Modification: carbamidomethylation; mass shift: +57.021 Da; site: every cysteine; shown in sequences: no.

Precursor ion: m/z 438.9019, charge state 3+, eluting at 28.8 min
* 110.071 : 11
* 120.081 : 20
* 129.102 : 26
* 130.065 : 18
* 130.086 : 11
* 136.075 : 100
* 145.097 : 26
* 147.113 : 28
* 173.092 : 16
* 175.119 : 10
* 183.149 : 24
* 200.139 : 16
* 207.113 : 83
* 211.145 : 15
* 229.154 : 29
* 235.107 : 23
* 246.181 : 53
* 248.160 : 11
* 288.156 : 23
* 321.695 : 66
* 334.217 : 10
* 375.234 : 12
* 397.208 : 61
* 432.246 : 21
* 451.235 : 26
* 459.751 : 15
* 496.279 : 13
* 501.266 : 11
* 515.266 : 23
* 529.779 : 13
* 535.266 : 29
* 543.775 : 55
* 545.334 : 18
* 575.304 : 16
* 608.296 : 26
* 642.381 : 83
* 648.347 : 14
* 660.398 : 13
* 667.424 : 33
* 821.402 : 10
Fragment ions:
y2	229.15
b4	575.30
b4(2+)	288.16
b7(2+)	451.24
b8(2+)	515.27
b9(2+)	543.78
y2-18	211.15
y4-17	397.21
b9-17(2+)	535.27
F immonium	120.08
Candidates, best first:
1. RRFDPTQQGPI | fairly high
Chemical formula: C57H91N19O17
Precursor mass error: -0.1 ppm
Share of listed intensity explained: 27%
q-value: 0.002
Neutral mass: 1313.684 Da
Stretches of unproven order: R1-D4, P5-Q7, P10-I11

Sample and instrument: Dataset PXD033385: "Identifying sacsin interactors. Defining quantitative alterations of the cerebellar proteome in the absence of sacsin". Species listed for the study: Homo sapiens and Mus musculus. Sample conditions: strain: C57BL/6; material: cerebellum; genotype: wild type; extract: whole tissue lysate (8 M urea); method: Orbitrap Exploris 480. Peptides were generated by digestion with trypsin. Peptides were fragmented with HCD.